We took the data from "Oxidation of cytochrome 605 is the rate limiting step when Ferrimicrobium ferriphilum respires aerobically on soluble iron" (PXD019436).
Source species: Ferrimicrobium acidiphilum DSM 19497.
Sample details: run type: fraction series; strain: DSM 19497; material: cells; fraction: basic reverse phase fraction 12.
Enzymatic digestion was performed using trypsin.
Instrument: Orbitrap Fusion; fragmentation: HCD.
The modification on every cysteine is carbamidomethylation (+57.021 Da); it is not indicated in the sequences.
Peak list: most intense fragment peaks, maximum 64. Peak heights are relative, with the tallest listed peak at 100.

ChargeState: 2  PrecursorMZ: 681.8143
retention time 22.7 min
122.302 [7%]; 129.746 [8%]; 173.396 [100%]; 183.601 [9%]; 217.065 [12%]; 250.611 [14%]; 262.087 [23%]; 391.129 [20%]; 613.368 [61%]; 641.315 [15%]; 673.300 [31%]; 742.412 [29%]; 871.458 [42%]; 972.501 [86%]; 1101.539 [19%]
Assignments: y5 = 613.368, y6 = 742.412, y7 = 871.458, y8 = 972.501, y9 = 1101.539, b2 = 262.087, b3 = 391.129, parent-NH3 2+ = 673.300
Sequence: M[+15.9949]NETEQ[+0.9840]PVEIR - very high
PTMs: oxidation on M1 and deamidation on Q6 | Formula: C55H91N15O23S | Monoisotopic mass: 1361.6133 Da | Neutral mass: 1361.614 Da